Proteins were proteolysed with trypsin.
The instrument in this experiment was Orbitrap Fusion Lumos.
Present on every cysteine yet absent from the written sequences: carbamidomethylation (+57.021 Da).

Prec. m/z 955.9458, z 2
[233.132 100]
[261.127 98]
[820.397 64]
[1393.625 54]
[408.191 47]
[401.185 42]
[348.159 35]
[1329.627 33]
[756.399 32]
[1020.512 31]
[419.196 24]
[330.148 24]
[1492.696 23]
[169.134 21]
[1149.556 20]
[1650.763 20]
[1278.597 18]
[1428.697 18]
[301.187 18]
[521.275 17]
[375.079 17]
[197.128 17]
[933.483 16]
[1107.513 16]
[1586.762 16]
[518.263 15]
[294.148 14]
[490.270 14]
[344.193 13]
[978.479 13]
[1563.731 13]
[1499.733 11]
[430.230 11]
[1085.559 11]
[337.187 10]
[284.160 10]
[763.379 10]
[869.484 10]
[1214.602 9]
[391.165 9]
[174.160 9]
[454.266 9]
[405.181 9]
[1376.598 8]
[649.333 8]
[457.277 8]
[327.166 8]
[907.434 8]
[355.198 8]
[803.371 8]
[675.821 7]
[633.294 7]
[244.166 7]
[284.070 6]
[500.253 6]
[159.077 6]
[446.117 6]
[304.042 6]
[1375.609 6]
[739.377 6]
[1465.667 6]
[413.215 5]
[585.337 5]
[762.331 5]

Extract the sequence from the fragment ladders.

In neutral form, the 2+ precursor at m/z 955.9458 has a mass of 1909.877 Da.

For the y series, read from the C-terminus and start from water plus a proton (19.018):
y2 294.148: +275.130 = a gap, perhaps F + Q, or K + M(+15.99)
y3 408.191: +114.043 = N
y4 521.275: +113.084 = L/I
y5 649.333: +128.058 = Q
y6 763.379: +114.046 = N
y7 820.397: +57.018 = G
y8 933.483: +113.086 = L/I
y9 1020.512: +87.029 = S
y10 1149.556: +129.044 = E
y11 1278.597: +129.041 = E
y12 1393.625: +115.028 = D
y13 1492.696: +99.071 = V
y14 1563.731: +71.035 = A
y15 1650.763: +87.032 = S
Beyond the last y ion, up to the whole peptide (MH+): 260.12 = a gap, perhaps L/I + M(+15.99), or P + Y

b series, N-terminal end first, starting from the mass of a proton (1.007):
b2 261.127: +260.120 = a gap, perhaps L/I + M(+15.99), or P + Y
b3 348.159: +87.032 = S
b4 419.196: +71.037 = A
b5 518.263: +99.067 = V
b6 633.294: +115.031 = D
b7 762.331: +129.037 = E

The steps fix (260.120 Da)SAVDEESLGNQLN(275.130 Da), where a mass stands for residues that they leave open. Mass does not tell L from I, so L stands for either.

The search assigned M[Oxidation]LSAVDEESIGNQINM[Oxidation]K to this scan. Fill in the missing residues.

260.120: M[Oxidation]L, 260.119 by calculation
275.130: M[Oxidation]K, 275.130 by calculation
Peptide mass: 1909.876 Da (calculated).

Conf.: 0.99
Ions assigned: 294.148 is y2 +M[Oxidation]K | 408.191 is y3 +N | 521.275 is y4 +I | 649.333 is y5 +Q | 763.379 is y6 +N | 820.397 is y7 +G | 933.483 is y8 +I | 1020.512 is y9 +S | 1149.556 is y10 +E | 1278.597 is y11 +E | 1393.625 is y12 +D | 1492.696 is y13 +V | 1563.731 is y14 +A | 1650.763 is y15 +S | 261.127 is b2 +M[Oxidation]L | 348.159 is b3 +S | 419.196 is b4 +A | 518.263 is b5 +V | 633.294 is b6 +D | 762.331 is b7 +E | 344.193 is y3-CH4SO | 391.165 is y3-NH3 | 457.277 is y4-CH4SO | 585.337 is y5-CH4SO | 756.399 is y7-CH4SO | 803.371 is y7-NH3 | 869.484 is y8-CH4SO | 1085.559 is y10-CH4SO | 1214.602 is y11-CH4SO | 1329.627 is y12-CH4SO | 1375.609 is y12-H2O | 1376.598 is y12-NH3 | 1428.697 is y13-CH4SO | 1499.733 is y14-CH4SO | 1586.762 is y15-CH4SO | 197.128 is b2-CH4SO | 284.160 is b3-CH4SO | 330.148 is b3-H2O | 355.198 is b4-CH4SO | 401.185 is b4-H2O | 454.266 is b5-CH4SO | 500.253 is b5-H2O | 233.132 is a2 | 490.270 is a5 | 159.077 is int. SA | 413.215 is int. IGNQ